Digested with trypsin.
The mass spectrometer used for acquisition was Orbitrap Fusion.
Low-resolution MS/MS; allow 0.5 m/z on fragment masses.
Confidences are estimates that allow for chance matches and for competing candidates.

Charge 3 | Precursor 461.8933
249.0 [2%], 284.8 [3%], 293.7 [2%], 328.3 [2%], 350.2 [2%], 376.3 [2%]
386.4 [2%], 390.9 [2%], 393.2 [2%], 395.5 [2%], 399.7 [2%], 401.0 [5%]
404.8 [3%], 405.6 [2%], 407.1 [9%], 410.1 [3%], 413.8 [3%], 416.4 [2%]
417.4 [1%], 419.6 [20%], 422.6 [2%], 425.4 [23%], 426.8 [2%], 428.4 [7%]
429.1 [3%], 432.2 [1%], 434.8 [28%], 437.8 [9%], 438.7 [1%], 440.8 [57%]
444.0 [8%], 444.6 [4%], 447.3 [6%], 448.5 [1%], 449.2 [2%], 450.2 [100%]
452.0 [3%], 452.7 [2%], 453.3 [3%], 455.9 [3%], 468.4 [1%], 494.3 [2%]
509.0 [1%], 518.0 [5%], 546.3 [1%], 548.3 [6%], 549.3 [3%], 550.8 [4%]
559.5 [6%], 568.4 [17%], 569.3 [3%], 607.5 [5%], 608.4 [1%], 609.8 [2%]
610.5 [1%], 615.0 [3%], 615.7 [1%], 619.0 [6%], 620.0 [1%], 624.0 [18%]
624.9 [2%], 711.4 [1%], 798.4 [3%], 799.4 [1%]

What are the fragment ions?
376.3: y_3+, 447.3: y_4+, 548.3: y_5+, 798.4: y_7+, 399.7: y_7++, 518.0: y_9++, 568.4: y_10++, 249.0: b_2+, 407.1: y_11-H2O+++, 448.5: y_4+ isotope, 549.3: y_5+ isotope, 799.4: y_7+ isotope

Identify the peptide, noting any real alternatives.
M[Oxidation]TTVHSYTATQK
How sure: 0.99

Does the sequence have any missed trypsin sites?
No missed cleavages.

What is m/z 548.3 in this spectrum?
Peak m/z 548.3 -> y_5+: the last 5 residues (TATQK), charge 1+.

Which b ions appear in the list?
b2.

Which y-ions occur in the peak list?
y3, y4, y5, y7, y9 and y10.